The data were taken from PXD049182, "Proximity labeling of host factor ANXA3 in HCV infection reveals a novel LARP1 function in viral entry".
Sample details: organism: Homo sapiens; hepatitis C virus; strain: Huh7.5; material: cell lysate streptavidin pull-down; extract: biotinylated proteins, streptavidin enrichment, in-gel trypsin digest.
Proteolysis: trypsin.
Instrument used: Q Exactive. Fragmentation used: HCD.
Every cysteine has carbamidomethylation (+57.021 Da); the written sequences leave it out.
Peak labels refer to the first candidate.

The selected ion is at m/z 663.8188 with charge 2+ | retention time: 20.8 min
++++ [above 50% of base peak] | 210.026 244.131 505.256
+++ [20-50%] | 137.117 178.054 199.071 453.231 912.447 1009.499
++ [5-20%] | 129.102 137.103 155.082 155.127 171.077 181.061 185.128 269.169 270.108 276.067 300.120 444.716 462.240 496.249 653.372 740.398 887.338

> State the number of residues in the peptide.
Peptide length = 13 residues.

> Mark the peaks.
155.127 [y1 +K[Label:13C(6)15N(2)]], 269.169 [y2 +N], 653.372 [y6], 740.398 [y7 +S], 912.447 [y9 +GD], 1009.499 [y10 +P], 505.256 [y10^2], 137.117 [y1-H2O], 496.249 [y10-H2O^2], 199.071 [b2-H2O], 300.120 [b3-H2O], 155.082 [internal PG], 270.108 [internal PGD]

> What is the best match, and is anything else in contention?
ESTPGDSPSTVNK[Label:13C(6)15N(2)]
Estimated probability: 99%
Could also be: none found

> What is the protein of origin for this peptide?
Ubiquitin-associated protein 2 (UBAP2, Q5T6F2, Homo sapiens), residues 467 to 479.

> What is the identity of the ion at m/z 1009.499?
The ion observed at m/z 1009.499 is y10. It represents the last 10 residues (PGDSPSTVNK), charge 1+.

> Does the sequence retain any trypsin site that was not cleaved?
Zero.

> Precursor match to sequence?
A theoretical m/z of 663.8168 puts the error at +3.0 ppm.